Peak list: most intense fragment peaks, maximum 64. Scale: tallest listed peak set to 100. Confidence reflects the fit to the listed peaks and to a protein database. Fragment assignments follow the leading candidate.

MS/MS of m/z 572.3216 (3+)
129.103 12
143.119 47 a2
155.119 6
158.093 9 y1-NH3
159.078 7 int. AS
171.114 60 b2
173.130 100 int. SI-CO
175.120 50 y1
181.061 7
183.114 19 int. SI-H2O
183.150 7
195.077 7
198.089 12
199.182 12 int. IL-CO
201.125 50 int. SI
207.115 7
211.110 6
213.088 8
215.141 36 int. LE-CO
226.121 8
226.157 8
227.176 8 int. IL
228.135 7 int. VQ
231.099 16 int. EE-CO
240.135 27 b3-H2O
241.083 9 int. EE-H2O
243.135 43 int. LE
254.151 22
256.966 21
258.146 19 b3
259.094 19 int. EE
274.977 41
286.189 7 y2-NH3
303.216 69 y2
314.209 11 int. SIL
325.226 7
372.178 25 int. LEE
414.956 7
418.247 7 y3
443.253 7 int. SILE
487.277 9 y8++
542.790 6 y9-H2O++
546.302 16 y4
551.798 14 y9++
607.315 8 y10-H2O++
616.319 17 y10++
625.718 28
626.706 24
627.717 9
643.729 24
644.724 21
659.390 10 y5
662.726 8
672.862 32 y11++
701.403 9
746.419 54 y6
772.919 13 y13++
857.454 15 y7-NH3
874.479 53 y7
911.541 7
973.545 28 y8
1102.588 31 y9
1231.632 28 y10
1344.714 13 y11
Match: VASILEEVQSLQDKR [0.99]
PTMs: none
Chemical formula: C73H127N21O26
Explained intensity: 76%
Bond coverage: 13 of 14
Protein: Dolichyl-diphosphooligosaccharide--protein glycosyltransferase subunit 1 (MGAL_10B066712, A0A8B6DCU4)
Location: 171-185
Organism: Mytilus galloprovincialis
Measured neutral mass: 1713.943 Da
Residues whose order the peaks leave open: V1-A2

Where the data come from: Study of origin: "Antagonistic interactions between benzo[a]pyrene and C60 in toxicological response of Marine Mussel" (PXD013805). The analysed material came from Mytilus galloprovincialis. Sample conditions: material: digestive gland. Digestion: trypsin. The mass spectrometer was LTQ Orbitrap Velos.